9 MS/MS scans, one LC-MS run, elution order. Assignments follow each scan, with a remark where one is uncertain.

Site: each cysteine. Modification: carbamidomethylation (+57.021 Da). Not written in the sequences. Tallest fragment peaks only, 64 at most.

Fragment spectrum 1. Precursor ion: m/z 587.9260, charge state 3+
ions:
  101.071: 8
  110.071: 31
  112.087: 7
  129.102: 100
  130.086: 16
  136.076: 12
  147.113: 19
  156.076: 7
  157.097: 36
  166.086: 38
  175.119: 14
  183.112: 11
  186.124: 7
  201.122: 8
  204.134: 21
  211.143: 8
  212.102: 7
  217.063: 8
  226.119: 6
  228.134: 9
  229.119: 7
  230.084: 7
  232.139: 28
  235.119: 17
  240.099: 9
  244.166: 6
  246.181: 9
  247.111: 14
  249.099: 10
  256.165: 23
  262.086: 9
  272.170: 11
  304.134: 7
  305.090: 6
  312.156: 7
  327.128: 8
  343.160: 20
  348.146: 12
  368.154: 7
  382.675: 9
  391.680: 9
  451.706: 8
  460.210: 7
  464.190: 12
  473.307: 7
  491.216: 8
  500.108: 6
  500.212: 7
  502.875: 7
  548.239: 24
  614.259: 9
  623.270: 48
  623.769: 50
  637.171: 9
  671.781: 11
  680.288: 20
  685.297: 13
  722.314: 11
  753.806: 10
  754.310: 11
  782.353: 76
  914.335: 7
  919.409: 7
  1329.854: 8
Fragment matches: nothing assigned
Best match: no reliable match

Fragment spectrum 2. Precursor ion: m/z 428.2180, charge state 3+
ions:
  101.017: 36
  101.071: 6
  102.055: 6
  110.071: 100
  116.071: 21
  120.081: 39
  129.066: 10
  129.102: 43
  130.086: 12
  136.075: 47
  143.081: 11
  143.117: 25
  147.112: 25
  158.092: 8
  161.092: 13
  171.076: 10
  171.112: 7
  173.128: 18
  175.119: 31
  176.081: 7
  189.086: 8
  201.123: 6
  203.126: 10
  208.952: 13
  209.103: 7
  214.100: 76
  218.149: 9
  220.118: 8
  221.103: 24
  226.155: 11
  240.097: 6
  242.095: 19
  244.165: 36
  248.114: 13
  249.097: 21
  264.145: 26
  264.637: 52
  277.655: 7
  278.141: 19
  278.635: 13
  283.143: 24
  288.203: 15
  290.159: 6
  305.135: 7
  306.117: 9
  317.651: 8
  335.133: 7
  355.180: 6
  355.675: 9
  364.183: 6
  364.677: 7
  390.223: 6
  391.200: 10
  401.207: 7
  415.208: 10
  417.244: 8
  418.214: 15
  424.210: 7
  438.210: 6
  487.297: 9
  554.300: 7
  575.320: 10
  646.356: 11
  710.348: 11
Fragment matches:
147.112 y1
244.165 y2
391.200 y3
710.348 y6
424.210 y7(2+)
129.102 y1-H2O
130.086 y1-NH3
226.155 y2-H2O
575.320 y5-CH4SO
646.356 y6-CH4SO
415.208 y7-H2O(2+)
248.114 b2-H2O
249.097 b2-NH3
305.135 b3-H2O
306.117 b3-NH3
418.214 b4-H2O
278.141 b5-H2O(2+)
278.635 b5-NH3(2+)
364.183 b7-H2O(2+)
364.677 b7-NH3(2+)
438.210 b8-NH3(2+)
101.071 a1
110.071 imm. H
120.081 imm. F
Best match: QHGLHATFM[+15.9949]PK - 99%
Calculated mass: 1281.6288 Da

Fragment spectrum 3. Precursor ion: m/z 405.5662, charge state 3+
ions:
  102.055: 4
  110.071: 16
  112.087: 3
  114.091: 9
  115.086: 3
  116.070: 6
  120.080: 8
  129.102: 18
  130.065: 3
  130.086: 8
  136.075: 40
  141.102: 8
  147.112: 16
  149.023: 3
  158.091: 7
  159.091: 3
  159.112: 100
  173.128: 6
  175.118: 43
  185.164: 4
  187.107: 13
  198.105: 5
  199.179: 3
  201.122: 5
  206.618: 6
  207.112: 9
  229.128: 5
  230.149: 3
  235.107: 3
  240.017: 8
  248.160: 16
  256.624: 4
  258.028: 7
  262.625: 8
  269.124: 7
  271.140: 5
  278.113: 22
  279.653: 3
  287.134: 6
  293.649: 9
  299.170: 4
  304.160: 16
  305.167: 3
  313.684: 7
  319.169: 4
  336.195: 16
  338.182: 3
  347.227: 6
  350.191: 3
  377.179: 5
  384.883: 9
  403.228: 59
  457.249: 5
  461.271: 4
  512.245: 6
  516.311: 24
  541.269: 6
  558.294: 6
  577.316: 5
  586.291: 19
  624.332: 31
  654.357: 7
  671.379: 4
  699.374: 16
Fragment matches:
175.118 y1
304.160 y2
403.228 y3
516.311 y4
457.249 b4
229.128 b4(2+)
586.291 b5
293.649 b5(2+)
699.374 b6
350.191 b6(2+)
158.091 y1-NH3
287.134 y2-NH3
558.294 a5
671.379 a6
102.055 imm. E
112.087 imm. R-NH3
Best match: KNE[+14.0157]AELIVER - 75% / KNEAE[+14.0157]LIVER - 10% / another sequence or form - 15%
Positional isomers that this scan does not fully resolve.

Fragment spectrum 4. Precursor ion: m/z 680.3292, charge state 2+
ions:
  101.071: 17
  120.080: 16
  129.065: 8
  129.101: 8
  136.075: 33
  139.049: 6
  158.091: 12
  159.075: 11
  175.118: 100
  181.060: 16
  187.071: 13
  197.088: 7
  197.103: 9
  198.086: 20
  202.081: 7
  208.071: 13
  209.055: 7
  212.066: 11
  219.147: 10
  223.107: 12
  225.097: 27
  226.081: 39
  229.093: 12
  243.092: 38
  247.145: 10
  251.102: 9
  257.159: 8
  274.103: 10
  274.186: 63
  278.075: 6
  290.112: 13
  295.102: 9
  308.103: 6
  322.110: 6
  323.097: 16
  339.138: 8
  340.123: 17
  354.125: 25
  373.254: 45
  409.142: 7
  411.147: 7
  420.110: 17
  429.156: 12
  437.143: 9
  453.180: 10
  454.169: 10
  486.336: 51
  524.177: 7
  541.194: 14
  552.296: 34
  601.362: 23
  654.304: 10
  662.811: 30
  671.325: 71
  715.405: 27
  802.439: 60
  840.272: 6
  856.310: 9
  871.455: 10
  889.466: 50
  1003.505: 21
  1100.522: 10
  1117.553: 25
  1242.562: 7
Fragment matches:
175.118 y1
274.186 y2
373.254 y3
486.336 y4
601.362 y5
715.405 y6
802.439 y7
889.466 y8
1003.505 y9
1117.553 y10
158.091 y1-NH3
257.159 y2-NH3
871.455 y8-H2O
1100.522 y10-NH3
225.097 b2-H2O
226.081 b2-NH3
339.138 b3-H2O
340.123 b3-NH3
453.180 b4-H2O
454.169 b4-NH3
541.194 b5-NH3
856.310 b8-H2O
101.071 a1
671.325 p-H2O(2+)
202.081 int. NS
229.093 int. NN
Best match: QNNNSSNDLVVR - 99%
Calculated mass: 1358.6539 Da
Specificity: one end was not made by the enzyme

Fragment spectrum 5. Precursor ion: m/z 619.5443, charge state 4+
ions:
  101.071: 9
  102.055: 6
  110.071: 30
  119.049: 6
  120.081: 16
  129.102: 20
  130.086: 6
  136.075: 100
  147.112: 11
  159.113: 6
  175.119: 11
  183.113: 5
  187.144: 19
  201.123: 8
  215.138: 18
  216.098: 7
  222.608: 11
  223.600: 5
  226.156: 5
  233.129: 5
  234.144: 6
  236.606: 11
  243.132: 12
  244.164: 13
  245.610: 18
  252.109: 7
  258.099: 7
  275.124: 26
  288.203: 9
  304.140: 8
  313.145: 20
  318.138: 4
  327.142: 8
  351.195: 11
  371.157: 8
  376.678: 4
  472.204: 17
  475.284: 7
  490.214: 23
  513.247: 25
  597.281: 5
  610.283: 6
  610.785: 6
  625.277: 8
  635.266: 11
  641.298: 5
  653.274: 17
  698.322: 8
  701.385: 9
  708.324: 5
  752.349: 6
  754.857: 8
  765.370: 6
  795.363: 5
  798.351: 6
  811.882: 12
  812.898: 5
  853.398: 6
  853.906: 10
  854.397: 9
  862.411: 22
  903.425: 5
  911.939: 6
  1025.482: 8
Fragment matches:
147.112 y1
234.144 y2
475.284 y4
701.385 y6
351.195 y6(2+)
641.298 y12(2+)
698.322 y13(2+)
754.857 y14(2+)
811.882 y15(2+)
862.411 y16(2+)
911.939 y17(2+)
275.124 b2
490.214 b4
245.610 b4(2+)
653.274 b5
327.142 b5(2+)
752.349 b6
376.678 b6(2+)
853.398 b7
129.102 y1-H2O
130.086 y1-NH3
597.281 y11-NH3(2+)
853.906 y16-NH3(2+)
903.425 y17-NH3(2+)
371.157 b3-H2O
472.204 b4-H2O
236.606 b4-H2O(2+)
635.266 b5-H2O
318.138 b5-H2O(2+)
625.277 a5
183.113 int. VT-H2O
201.123 int. VT
215.138 int. EL-CO
216.098 int. NT
243.132 int. EL
252.109 int. HN
101.071 imm. Q
102.055 imm. E
110.071 imm. H
136.075 imm. Y
Best match: HHNTYVTNLNAALESAPELQSK, carrying a calcium ion in place of two protons (+37.947 Da) at an undetermined site - 90%

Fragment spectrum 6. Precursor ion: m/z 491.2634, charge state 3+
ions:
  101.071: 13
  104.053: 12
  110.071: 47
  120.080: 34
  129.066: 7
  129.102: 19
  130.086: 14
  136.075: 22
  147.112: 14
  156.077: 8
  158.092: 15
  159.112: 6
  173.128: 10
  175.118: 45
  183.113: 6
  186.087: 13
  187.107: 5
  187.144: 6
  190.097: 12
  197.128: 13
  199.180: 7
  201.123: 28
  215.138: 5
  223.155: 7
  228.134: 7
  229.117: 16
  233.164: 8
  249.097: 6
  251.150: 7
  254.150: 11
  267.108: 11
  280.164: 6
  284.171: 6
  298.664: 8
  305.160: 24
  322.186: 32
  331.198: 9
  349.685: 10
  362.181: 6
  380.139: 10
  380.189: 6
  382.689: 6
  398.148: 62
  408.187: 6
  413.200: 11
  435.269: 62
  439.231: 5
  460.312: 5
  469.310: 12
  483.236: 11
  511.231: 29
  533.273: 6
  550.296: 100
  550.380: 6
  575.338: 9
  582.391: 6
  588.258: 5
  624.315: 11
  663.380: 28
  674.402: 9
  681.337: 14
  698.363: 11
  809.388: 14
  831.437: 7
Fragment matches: nothing assigned
Best match: not identified

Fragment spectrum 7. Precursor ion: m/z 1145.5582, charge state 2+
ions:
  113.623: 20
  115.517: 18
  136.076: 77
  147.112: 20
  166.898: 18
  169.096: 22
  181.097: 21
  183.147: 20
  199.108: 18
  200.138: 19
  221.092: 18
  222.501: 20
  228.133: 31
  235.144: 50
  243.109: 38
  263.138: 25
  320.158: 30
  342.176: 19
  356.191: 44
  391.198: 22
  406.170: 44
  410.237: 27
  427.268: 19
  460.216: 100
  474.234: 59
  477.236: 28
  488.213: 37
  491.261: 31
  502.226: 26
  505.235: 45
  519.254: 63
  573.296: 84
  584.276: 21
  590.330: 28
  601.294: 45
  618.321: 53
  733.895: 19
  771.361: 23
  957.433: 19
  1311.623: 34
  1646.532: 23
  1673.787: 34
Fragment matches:
147.112 y1
771.361 y7
957.433 y8
1311.623 y12
263.138 b2
320.158 b3
391.198 b4
505.235 b5
618.321 b6
488.213 b5-NH3
601.294 b6-NH3
235.144 a2
243.109 int. GAN
356.191 int. GANI
406.170 int. YGAN
136.076 imm. Y
Best match: VYGANIPTYPSGLWTFTMGSK - 90%
Calculated mass: 2289.1140 Da

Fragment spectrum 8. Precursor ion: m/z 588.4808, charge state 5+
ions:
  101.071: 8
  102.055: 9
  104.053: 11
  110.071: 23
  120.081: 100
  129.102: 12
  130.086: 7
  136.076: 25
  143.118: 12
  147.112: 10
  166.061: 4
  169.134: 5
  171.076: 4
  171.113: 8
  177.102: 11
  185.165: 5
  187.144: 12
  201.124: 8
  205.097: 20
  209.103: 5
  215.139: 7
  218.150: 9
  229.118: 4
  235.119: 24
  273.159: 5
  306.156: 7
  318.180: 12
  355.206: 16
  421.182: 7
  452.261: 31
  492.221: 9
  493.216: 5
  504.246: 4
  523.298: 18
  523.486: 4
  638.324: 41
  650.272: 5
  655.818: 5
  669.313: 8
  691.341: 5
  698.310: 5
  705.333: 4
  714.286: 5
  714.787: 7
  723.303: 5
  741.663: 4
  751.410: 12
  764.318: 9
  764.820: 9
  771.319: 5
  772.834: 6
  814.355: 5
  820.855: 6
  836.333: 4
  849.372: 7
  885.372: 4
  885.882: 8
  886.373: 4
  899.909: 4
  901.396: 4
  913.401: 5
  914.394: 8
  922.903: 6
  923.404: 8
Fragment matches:
147.112 y1
218.150 y2
355.206 y3
452.261 y4
523.298 y5
638.324 y6
751.410 y7
205.097 b2
318.180 b3
885.372 b8
669.313 b12(2+)
922.903 b17(2+)
129.102 y1-H2O
130.086 y1-NH3
201.124 y2-NH3
177.102 a2
143.118 int. GI-CO
171.113 int. GI
187.144 int. TI-CO
209.103 int. HA
215.139 int. TI
229.118 int. LD
235.119 int. PH
306.156 int. APH
421.182 int. DAPH
101.071 imm. Q
104.053 imm. M
110.071 imm. H
120.081 imm. F
136.076 imm. Y
886.373 b8 13C
923.404 b17(2+) 13C
Best match: FGIVEGLMTTIHAYTGDQNTLDAPHAK with a calcium ion in place of two protons (+37.947 Da) (unlocalised) - 40% / another sequence or form - 60%

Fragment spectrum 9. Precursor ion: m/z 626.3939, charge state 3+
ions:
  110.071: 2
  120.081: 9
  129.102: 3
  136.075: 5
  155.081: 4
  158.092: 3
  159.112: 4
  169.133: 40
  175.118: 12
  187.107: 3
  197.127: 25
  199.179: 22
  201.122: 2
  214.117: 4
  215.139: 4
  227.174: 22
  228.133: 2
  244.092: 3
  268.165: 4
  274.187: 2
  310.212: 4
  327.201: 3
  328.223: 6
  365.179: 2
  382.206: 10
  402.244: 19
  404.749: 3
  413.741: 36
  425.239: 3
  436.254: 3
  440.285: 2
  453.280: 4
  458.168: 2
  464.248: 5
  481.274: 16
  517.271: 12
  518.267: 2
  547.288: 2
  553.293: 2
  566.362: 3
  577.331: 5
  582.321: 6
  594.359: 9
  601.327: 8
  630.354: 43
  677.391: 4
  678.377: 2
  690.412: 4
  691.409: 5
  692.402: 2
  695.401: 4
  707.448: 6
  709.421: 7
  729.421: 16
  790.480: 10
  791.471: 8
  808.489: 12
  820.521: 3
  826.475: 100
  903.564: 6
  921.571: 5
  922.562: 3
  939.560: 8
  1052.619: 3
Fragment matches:
175.118 y1
274.187 y2
402.244 y3
517.271 y4
630.354 y5
729.421 y6
826.475 y7
413.741 y7(2+)
939.560 y8
227.174 b2
328.223 b3
709.421 b7
158.092 y1-NH3
310.212 b3-H2O
691.409 b7-H2O
199.179 a2
155.081 int. PG
169.133 int. PV-CO
197.127 int. PV
215.139 int. LT
228.133 int. LN
244.092 int. DQ
268.165 int. PGL
382.206 int. PGLN
425.239 int. PVID
553.293 int. PVIDQ
Best match: LLTPGLNILIPVIDQVR via the M+3 peak - 99%
Calculated mass: 1873.1401 Da

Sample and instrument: Protease: trypsin. Fragmentation was carried out by HCD, with Q Exactive as the instrument.